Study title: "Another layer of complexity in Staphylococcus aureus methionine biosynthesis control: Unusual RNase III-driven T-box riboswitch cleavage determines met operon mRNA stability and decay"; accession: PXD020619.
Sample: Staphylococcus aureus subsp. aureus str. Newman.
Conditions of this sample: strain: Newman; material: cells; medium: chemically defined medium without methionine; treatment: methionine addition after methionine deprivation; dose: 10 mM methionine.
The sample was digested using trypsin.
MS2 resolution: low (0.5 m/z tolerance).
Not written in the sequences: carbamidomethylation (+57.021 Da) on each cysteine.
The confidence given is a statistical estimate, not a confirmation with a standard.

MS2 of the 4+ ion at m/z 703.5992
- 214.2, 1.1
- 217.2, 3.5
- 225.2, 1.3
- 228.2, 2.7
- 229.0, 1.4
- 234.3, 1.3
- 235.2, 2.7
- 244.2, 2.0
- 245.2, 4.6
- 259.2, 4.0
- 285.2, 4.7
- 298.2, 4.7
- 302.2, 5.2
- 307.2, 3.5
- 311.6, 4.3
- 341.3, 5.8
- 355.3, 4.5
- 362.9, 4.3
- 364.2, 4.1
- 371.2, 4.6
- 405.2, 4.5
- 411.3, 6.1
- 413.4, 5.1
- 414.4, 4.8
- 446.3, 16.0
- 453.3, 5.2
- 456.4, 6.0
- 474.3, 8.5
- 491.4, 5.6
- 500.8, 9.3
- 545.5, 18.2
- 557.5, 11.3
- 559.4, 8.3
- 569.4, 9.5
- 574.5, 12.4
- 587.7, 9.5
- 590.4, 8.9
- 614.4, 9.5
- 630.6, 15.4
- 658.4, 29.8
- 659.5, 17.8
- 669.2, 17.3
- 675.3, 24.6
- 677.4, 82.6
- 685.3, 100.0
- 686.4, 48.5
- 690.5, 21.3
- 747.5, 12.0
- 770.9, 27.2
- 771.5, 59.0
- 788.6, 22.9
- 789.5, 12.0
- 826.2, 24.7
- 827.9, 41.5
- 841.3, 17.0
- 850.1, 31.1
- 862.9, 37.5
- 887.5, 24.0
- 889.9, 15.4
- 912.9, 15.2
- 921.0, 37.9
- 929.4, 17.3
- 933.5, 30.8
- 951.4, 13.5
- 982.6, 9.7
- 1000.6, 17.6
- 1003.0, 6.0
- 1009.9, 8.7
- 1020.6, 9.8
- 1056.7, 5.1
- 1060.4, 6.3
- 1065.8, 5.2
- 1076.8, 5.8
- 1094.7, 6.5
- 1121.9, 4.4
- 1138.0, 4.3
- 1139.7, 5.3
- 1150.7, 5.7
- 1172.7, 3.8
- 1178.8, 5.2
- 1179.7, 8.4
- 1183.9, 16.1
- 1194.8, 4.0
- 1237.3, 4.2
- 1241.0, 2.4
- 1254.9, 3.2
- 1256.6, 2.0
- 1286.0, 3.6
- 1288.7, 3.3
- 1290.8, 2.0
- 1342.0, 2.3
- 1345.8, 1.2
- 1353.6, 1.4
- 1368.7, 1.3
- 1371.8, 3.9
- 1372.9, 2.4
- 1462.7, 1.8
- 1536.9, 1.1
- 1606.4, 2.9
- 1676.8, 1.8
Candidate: ATEEQAQELLNNVNYFGTMLVYAGK[Label:13C(6)15N(2)]
Probability: 99%
Next best: none in contention
Elemental formula: C118[13C]6H191N29[15N]2O41S; Calculated monoisotopic mass: 2810.3676 Da; Error: +0.0 ppm; Matched intensity: 32%; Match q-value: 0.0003; From protein: Phosphate acetyltransferase (pta, P65862); Organism: Staphylococcus aureus; Order not shown by the fragments: A1-E3, E4-Q5, A6-E8, N12-V13, N14-Y15, G17-T18, Y22-K25
What each peak is:
- y12-H2O(2+), 677.4
- y7-H2O, 771.5
- y15(2+), 850.1
- y6, 658.4
- b8, 887.5
- y5, 545.5
- b9, 1000.6
- b21(2+), 1183.9
- y4, 446.3
- y7, 789.5
- b10(2+), 557.5
- b9-H2O, 982.6
- b11(2+), 614.4
- b9(2+), 500.8
- y9(2+), 474.3
- b5, 559.4
- y10, 1094.7
- b3, 302.2
- y12, 1371.8
- y12 iso1, 1372.9